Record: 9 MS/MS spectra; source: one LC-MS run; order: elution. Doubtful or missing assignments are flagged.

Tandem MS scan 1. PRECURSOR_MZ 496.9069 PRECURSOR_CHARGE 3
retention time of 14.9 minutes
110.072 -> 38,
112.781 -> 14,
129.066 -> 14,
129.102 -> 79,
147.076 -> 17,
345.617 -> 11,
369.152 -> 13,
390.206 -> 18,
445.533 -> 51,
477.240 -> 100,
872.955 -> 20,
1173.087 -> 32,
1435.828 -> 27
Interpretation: SSGHAELSDKSGASR [tentative, 60%] or something else [tentative, 40%]
Measured neutral mass: 1487.699 Da
Marked peaks: y5 = 477.24, Imm-H = 110.07, y4 = 390.21, a2 = 147.08, internal-GA = 129.07, b4 = 369.15

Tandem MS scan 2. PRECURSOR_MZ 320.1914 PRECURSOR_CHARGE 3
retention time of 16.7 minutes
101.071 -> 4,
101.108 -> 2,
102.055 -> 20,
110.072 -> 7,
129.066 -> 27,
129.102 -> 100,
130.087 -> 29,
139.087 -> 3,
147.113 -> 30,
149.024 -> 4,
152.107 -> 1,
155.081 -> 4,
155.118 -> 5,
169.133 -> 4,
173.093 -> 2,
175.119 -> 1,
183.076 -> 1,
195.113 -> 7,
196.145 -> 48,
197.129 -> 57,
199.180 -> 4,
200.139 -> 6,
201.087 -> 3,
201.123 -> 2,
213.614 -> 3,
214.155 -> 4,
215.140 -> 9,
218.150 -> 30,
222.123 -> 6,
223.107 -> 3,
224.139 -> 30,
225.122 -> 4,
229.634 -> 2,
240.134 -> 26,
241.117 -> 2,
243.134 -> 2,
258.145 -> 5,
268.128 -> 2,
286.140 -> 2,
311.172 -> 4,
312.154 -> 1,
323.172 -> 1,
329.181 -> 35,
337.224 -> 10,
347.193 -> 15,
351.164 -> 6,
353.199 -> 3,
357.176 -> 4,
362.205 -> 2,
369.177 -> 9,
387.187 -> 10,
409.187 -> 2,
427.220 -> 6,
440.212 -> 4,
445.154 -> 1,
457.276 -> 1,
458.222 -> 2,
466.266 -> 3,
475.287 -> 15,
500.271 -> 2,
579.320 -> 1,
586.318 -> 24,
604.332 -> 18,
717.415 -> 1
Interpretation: QIIEKEAK [firm, 99%]
Modifications: none; Molecular formula: C42H75N11O14; Measured neutral mass: 957.552 Da
Marked peaks: y1-H2O = 129.10, y3-H2O = 329.18, y1 = 147.11, b2-H2O = 224.14, y2 = 218.15, y1-NH3 = 130.09, y5-H2O = 586.32, Imm-E = 102.06, y5 = 604.33, y3 = 347.19, y4 = 475.29, internal-EKE = 387.19, b3-H2O = 337.22, internal-EKE-H2O = 369.18, y2-H2O = 200.14, a2 = 214.16, a1 = 101.07, b2-NH3 = 225.12, b4-H2O = 466.27, Imm-K = 101.11, internal-EKEA = 458.22, y2-NH3 = 201.12, y4-NH3(2+) = 229.63, internal-IEKE = 500.27, b6-H2O(2+) = 362.21, y4-H2O = 457.28, y6 = 717.42

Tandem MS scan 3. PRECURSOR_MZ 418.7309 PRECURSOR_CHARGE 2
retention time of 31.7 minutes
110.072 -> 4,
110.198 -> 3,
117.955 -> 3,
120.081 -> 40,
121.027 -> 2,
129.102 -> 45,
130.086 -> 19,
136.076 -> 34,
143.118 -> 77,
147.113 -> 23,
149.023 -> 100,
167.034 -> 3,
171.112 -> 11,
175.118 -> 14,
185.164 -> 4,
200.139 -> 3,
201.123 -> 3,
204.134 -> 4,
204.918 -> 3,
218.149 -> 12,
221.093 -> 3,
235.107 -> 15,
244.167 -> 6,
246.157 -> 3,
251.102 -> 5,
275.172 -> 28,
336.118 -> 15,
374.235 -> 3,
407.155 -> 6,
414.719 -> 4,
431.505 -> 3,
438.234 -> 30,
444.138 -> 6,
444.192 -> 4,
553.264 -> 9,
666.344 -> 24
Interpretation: AVLDYGAK [firm, 99%]
Modifications: none; Molecular formula: C38H61N9O12; Measured neutral mass: 835.447 Da
Marked peaks: a2 = 143.12, y1-H2O = 129.10, Imm-Y = 136.08, y4 = 438.23, y3 = 275.17, y6 = 666.34, y1 = 147.11, y1-NH3 = 130.09, internal-DYG = 336.12, y2 = 218.15, b2 = 171.11, y5 = 553.26, internal-DYGA = 407.16, internal-YG = 221.09, y2-NH3 = 201.12, y2-H2O = 200.14

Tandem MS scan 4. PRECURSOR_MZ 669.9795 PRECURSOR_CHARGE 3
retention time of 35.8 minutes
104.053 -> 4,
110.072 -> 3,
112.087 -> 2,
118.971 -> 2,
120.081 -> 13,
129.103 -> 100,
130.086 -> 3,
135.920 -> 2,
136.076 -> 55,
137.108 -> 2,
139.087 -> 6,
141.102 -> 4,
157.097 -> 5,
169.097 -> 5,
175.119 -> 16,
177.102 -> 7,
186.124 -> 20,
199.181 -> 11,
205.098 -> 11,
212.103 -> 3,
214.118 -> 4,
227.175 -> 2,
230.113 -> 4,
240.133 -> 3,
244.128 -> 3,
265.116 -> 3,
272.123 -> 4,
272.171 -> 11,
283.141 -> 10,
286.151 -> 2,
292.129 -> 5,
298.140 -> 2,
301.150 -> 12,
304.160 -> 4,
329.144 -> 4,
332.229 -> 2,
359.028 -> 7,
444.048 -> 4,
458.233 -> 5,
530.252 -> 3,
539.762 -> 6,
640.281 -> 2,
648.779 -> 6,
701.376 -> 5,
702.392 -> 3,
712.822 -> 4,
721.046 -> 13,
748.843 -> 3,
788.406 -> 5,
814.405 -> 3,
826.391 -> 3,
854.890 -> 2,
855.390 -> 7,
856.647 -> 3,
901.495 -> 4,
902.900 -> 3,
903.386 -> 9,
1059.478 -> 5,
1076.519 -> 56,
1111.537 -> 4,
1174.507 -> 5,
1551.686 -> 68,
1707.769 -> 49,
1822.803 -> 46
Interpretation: GKDGVGATMDNMELERER [good, 90%]
Modifications: none; Molecular formula: C79H134N26O31S2; Measured neutral mass: 2006.917 Da
Marked peaks: internal-GV-CO = 129.10, y13 = 1551.69, y8 = 1076.52, y15 = 1707.77, y16 = 1822.80, b2 = 186.12, y1 = 175.12, b3 = 301.15, b3-H2O = 283.14, y16-NH3(2+) = 903.39, y8-NH3 = 1059.48, internal-GV = 157.10, y9-NH3 = 1174.51, b2-NH3 = 169.10, internal-DGV = 272.12, internal-GVG = 214.12, internal-GAT = 230.11, internal-DGVG = 329.14, Imm-M = 104.05, y2 = 304.16, internal-KD = 244.13, y5 = 702.39, internal-GAT-H2O = 212.10, y16-H2O(2+) = 902.90, y6-NH3 = 814.41, y8-NH3(2+) = 530.25, y2-H2O = 286.15, Imm-R-NH3 = 112.09

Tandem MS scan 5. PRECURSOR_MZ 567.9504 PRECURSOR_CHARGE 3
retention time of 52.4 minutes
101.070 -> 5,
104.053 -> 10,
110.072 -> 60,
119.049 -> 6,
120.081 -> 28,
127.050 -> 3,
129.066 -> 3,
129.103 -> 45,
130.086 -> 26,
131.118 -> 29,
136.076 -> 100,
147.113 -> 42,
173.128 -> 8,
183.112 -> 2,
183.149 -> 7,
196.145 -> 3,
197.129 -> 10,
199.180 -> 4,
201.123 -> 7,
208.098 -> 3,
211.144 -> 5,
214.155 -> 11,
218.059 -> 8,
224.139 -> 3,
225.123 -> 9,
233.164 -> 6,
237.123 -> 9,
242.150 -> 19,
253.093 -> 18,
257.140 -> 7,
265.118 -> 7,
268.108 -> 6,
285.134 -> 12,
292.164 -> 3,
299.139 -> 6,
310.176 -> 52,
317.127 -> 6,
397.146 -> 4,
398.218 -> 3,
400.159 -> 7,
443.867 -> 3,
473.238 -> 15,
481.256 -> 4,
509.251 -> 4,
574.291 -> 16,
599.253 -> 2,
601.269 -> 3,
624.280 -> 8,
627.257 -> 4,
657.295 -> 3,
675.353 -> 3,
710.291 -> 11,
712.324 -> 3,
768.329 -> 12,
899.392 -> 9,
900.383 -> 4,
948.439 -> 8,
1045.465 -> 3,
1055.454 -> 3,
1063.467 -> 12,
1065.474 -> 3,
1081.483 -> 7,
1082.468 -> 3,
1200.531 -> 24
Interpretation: IQLFHDSGMVTYYK [firm, 99%]
Modifications: none; Molecular formula: C79H116N18O22S; Measured neutral mass: 1700.829 Da
Marked peaks: Imm-Y = 136.08, Imm-H = 110.07, y2 = 310.18, y1-H2O = 129.10, y1 = 147.11, Imm-F = 120.08, y1-NH3 = 130.09, y10 = 1200.53, b2 = 242.15, internal-HD = 253.09, y4 = 574.29, y3 = 473.24, y9 = 1063.47, internal-FH = 285.13, a2 = 214.16, Imm-M = 104.05, y3(2+) = 237.12, b2-NH3 = 225.12, internal-VT-CO = 173.13, y8 = 948.44, internal-FHD = 400.16, internal-TY = 265.12, internal-VT = 201.12, internal-FH-CO = 257.14, Imm-Q = 101.07, internal-HDSG = 397.15, b2-H2O = 224.14, internal-LFH = 398.22, y9-H2O = 1045.47, y2-H2O = 292.16, internal-VT-H2O = 183.11

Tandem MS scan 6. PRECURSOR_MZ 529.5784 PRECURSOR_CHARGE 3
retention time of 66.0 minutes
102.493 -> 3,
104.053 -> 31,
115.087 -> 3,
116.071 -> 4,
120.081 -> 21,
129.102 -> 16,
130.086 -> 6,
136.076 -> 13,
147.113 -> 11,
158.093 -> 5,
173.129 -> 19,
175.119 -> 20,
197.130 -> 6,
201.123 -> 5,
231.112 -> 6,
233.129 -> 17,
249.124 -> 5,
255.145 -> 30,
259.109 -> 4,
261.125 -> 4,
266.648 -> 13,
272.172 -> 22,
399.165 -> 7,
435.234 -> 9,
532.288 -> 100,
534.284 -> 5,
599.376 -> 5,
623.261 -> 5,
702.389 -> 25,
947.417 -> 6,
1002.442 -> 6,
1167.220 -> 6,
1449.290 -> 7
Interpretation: EFASMGMMGLPYPR [good, 90%]
Modifications: none; Molecular formula: C70H107N17O19S3; Measured neutral mass: 1585.713 Da
Marked peaks: y4 = 532.29, Imm-M = 104.05, y2-NH3 = 255.15, y6 = 702.39, y2 = 272.17, Imm-F = 120.08, y1 = 175.12, internal-PY-CO = 233.13, Imm-Y = 136.08, y4(2+) = 266.65, y3 = 435.23, a2 = 249.12, y1-NH3 = 158.09, b2-H2O = 259.11, internal-PY = 261.13

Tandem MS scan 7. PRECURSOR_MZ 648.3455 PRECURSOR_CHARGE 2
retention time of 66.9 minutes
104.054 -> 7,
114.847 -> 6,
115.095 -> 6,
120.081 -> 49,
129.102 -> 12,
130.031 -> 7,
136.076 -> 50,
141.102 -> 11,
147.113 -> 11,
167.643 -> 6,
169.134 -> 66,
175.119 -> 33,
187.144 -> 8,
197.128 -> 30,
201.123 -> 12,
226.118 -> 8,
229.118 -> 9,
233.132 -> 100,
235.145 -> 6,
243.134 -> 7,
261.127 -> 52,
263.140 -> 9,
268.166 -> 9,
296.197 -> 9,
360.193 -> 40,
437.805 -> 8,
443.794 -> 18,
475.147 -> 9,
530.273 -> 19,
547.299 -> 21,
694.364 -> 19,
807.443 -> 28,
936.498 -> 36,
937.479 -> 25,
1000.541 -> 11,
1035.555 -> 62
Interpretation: M(+15.99)LVELFPFQR [firm, 99%]
Modifications: oxidation on M1; Molecular formula: C61H94N14O15S; Measured neutral mass: 1294.676 Da
Marked peaks: a2 = 233.13, y8 = 1035.56, b2 = 261.13, Imm-F = 120.08, b3 = 360.19, y7 = 936.50, y1 = 175.12, b2-CH4SO = 197.13, y6 = 807.44, y4 = 547.30, y4-NH3 = 530.27, y5 = 694.36, internal-VE-CO = 201.12, b3-CH4SO = 296.20, internal-VE = 229.12, Imm-M = 104.05, internal-EL = 243.13

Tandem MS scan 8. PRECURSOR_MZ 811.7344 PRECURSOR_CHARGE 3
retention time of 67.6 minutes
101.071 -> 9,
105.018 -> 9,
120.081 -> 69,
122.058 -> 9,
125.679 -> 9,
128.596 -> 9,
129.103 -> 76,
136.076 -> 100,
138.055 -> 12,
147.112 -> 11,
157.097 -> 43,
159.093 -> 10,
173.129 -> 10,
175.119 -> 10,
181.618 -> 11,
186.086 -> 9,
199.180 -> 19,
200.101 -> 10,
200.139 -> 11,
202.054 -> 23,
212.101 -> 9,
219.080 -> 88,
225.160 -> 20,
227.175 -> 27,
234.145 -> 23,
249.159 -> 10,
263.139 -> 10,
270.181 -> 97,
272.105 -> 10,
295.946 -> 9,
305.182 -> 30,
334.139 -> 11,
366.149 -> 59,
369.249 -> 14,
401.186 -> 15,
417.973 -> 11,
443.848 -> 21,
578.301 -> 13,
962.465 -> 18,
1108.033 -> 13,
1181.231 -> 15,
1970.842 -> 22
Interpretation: GVLIVYASMYGSTENAAQC(+57.02)LASK [good, 90%]
Modifications: carbamidomethylation on C19; Molecular formula: C105H169N27O35S2; Measured neutral mass: 2432.181 Da
Marked peaks: Imm-Y = 136.08, b3 = 270.18, internal-SM = 219.08, a2 = 129.10, b2 = 157.10, y3 = 305.18, internal-LI = 227.18, y2 = 234.15, internal-LI-CO = 199.18, y9 = 962.47, y5 = 578.30, y1 = 147.11, internal-VY = 263.14, internal-AQ = 200.10, internal-NA = 186.09, Imm-Q = 101.07

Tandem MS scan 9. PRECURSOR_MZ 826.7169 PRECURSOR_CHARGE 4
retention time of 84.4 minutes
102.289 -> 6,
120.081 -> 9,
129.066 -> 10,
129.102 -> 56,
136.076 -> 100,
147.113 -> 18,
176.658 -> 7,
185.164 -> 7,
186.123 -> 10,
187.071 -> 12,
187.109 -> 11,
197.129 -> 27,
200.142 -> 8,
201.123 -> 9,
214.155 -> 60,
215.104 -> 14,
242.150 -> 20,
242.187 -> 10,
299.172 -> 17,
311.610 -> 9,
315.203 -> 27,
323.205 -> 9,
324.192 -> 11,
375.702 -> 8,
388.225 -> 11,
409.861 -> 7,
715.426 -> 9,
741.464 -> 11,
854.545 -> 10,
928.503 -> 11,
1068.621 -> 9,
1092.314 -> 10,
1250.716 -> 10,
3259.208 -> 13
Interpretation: QIVSSLVDYYTAEELVGKEIIVLANLKPAK [tentative, 60%] or something else [tentative, 40%]
Measured neutral mass: 3302.838 Da
Marked peaks: Imm-Y = 136.08, a2 = 214.16, y1-H2O = 129.10, y3 = 315.20, b2 = 242.15, y1 = 147.11, internal-LAN = 299.17, internal-VD = 215.10, b3-NH3 = 324.19, internal-VS = 187.11, y7 = 741.46, internal-LK = 242.19, y8 = 854.55, internal-GK = 186.12, b3-H2O = 323.21, y2-NH3 = 201.12

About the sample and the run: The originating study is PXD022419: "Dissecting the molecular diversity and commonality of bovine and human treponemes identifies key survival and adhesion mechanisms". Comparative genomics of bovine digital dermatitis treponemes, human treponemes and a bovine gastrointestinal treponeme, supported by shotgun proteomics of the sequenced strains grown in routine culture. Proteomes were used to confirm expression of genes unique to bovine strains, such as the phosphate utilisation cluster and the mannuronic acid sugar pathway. Sample conditions: material: cell pellet. For digestion, trypsin was used. Instrument | Q Exactive.